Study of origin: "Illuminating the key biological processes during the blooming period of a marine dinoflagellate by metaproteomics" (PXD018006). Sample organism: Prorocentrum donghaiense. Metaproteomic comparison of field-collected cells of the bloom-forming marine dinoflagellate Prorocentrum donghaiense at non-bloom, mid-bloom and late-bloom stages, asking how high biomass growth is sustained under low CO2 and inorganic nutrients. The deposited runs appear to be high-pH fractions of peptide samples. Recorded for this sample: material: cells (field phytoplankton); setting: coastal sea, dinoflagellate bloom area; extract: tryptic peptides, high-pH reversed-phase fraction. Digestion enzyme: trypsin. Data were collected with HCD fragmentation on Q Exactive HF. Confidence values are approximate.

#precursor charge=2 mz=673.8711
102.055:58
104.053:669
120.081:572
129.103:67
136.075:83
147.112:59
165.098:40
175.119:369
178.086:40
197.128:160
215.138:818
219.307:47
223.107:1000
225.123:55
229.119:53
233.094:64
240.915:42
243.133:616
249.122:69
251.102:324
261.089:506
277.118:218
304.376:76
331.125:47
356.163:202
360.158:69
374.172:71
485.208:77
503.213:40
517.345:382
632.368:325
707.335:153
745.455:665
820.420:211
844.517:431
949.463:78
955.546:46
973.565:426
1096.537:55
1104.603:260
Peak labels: 102.055: a1 | 104.053: imm. M | 175.119: y1 | 215.138: a2 | 225.123: b2-H2O | 229.119: EV internal | 233.094: ME-CO internal | 243.133: b2 | 261.089: ME internal | 356.163: b3-H2O | 360.158: MEV internal | 374.172: b3 | 485.208: b4-H2O | 503.213: b4 | 517.345: y4 | 632.368: y5 | 745.455: y6 | 844.517: y7 | 955.546: y8-H2O | 973.565: y8 | 1104.603: y9
Candidates:
#1 ELMEVIDTLKR - very high, 99%
Modifications: none
Formula: C58H103N15O19S
Calculated monoisotopic mass: 1345.7275 Da
Precursor mass error: +0.1 ppm
Backbone bonds with an ion: 7 of 10
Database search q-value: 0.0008